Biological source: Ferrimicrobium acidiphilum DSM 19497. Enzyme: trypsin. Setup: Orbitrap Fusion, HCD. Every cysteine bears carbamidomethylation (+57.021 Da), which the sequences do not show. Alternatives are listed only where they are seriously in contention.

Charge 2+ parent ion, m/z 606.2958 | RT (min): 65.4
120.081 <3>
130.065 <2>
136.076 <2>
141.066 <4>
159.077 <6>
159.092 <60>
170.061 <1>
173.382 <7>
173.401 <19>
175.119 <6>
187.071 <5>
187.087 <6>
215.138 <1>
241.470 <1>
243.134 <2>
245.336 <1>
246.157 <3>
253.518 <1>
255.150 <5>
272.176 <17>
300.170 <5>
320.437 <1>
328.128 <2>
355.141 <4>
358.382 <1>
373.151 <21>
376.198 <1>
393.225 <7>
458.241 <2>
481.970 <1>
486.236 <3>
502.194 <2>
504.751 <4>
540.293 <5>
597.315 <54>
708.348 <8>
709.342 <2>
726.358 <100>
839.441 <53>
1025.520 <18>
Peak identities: 120.081 -> immonium F | 159.077 -> a2 | 159.092 -> immonium W | 175.119 -> y1 | 187.071 -> b2 | 215.138 -> internal-IE-CO | 243.134 -> internal-IE | 246.157 -> y2 | 272.176 -> internal-WI-CO | 300.170 -> internal-WI | 355.141 -> b3-H2O | 373.151 -> b3 | 376.198 -> y3-NH3 | 393.225 -> y3 | 458.241 -> a4 | 486.236 -> b4 | 504.751 -> y8-NH3^2+ | 540.293 -> y4 | 597.315 -> y5 | 708.348 -> y6-H2O | 726.358 -> y6 | 839.441 -> y7 | 1025.520 -> y8
Candidates, best first:
1) GEWIEGFFAR | firm
PTMs: none | Chemical formula: C58H78N14O15 | Theoretical neutral mass: 1210.5771 Da | Mass error: -0.1 ppm | Backbone bonds with an ion: 8 of 9 | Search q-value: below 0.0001 | From protein: Carboxymethylenebutenolidase (clcD2, A0A0D8FRK6) | Residues: 18-27 | Taxon: Ferrimicrobium acidiphilum | Precursor neutral mass: 1210.577 Da | Residues whose order the peaks leave open: G1-E2